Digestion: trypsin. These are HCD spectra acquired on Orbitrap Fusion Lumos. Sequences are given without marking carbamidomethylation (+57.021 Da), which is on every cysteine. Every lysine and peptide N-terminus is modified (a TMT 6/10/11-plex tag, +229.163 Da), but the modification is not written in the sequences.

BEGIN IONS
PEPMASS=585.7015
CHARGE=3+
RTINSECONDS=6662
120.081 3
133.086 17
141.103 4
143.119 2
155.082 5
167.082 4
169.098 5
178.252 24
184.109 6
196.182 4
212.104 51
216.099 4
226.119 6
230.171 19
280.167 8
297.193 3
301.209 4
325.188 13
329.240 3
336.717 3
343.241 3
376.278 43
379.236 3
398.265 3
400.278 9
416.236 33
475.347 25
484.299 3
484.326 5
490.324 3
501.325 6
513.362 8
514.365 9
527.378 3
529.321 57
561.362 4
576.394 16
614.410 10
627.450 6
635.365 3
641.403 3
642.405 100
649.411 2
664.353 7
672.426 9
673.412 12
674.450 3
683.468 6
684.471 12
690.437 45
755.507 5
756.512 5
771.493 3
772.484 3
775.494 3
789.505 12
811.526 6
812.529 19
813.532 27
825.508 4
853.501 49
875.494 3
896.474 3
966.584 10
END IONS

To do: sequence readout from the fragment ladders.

The precursor ion (m/z 585.7015, charge 3+) has a neutral mass of 1754.083 Da.

y ladder, starting at 19.018 for water plus a proton, read from the C-terminus:
y1 376.278: +357.260 = K(+229.16)
y2 475.347: +99.069 = V
y3 576.394: +101.047 = T
y4 690.437: +114.043 = N
y5 789.505: +99.068 = V
Step from the final y ion to the whole peptide (MH+): 965.58 = an unresolved gap

b ions read from the N-terminal end; the starting point is a proton (1.007):
b1 301.209: +300.202 = A with the terminal +229.16
b2 416.236: +115.027 = D
b3 529.321: +113.085 = L/I
b4 642.405: +113.084 = L/I
b6 853.501: +211.096 = a gap that could be N + P
b7 966.584: +113.083 = L/I

Result: ADLL{211.096}LVNTVK, incomplete where a mass is shown. Leu and Ile weigh the same, so both are written L.

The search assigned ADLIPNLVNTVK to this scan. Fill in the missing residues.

- PN: calculated 211.096, observed 211.096
Total: 1754.071 Da calculated, 1754.083 Da from the precursor.

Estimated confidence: 99%
Marked peaks:
184.109,internal PN-CO
212.104,internal PN
216.099,internal NT
230.171,whole tag
301.209,b1
325.188,internal IPN
336.717,y4-H2O^2+
376.278,y1
416.236,b2
475.347,y2
501.325,a3
529.321,b3
576.394,y3
614.410,a4
642.405,b4
672.426,y4-H2O
673.412,y4-NH3
690.437,y4
771.493,y5-H2O
772.484,y5-NH3
789.505,y5
825.508,a6
853.501,b6
966.584,b7